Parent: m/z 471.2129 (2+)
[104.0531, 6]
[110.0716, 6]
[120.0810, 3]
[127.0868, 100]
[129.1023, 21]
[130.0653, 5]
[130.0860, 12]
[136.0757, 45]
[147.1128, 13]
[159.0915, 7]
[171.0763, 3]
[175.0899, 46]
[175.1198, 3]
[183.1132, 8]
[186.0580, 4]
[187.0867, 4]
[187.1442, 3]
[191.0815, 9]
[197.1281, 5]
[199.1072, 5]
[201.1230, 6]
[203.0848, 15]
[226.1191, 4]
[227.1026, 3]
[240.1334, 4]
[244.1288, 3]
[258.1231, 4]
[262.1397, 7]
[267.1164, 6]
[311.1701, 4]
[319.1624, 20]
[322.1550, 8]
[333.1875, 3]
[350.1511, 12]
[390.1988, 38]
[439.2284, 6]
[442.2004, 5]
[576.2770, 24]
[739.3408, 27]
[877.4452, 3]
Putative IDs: {"AMYWAGDK": "99%"}
PTMs: none
Chemical formula: C43H60N10O12S
Precursor mass error: -0.0 ppm
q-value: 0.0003
Organism: Salmo salar
Peak identities:
* 175.0899 = a2
* 136.0757 = immonium Y
* 390.1988 = y4
* 739.3408 = y6
* 576.2770 = y5
* 129.1023 = y1-H2O
* 319.1624 = y3
* 203.0848 = b2
* 147.1128 = y1
* 130.0860 = y1-NH3
* 350.1511 = internal YW
* 322.1550 = internal YW-CO
* 159.0915 = immonium W
* 262.1397 = y2
* 104.0531 = immonium M
* 187.0867 = y4-NH3^2
* 258.1231 = internal WA
* 244.1288 = y2-H2O

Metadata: The material is from Salmo salar. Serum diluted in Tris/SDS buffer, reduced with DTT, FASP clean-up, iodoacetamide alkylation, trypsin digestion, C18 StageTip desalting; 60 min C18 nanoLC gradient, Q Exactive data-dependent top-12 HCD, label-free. Sample conditions: material: blood serum. Protease for the digest: trypsin. Mass spectrometer Q Exactive, fragmentation HCD.